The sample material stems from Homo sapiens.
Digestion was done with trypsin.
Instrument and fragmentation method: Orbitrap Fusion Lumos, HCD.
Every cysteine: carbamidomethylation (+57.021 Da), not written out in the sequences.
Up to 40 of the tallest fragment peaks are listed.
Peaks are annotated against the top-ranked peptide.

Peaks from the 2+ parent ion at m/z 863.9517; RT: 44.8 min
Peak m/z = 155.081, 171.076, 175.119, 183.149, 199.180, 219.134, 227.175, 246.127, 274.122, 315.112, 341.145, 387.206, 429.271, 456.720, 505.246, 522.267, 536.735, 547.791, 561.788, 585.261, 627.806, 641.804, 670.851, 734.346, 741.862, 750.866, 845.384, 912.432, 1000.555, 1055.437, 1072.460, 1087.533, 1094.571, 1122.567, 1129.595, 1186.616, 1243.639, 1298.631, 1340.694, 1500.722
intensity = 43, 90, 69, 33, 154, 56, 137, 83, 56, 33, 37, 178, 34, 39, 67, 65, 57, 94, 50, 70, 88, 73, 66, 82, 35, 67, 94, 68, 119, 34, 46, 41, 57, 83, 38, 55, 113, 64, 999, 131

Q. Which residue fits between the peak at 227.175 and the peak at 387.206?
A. The spacing comes out at 160.031. That corresponds to cysteine (C) with carbamidomethylation, residue mass 160.031.

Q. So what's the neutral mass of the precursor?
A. 1725.889 Da, obtained as 2 × (m/z − 1.00728).

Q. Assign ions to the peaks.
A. 219.134 is y2 +TV; 429.271 is y4 +PI; 1000.555 is y9; 1129.595 is y10 +E; 1186.616 is y11 +G; 1243.639 is y12 +G; 1340.694 is y13 +P; 670.851 is y13²⁺; 1500.722 is y14 +C; 750.866 is y14²⁺; 227.175 is b2 +IL; 387.206 is b3 +C; 1087.533 is b10; 1298.631 is b12 +PN; 741.862 is y14-H2O²⁺; 199.180 is a2; 155.081 is internal PG; 246.127 is internal LC-CO; 274.122 is internal LC; 315.112 is internal CPG; 341.145 is internal PGGE

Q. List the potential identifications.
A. ILCPGGEGFRPNPITV, probability 99%

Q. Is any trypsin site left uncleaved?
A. Missed sites: 0.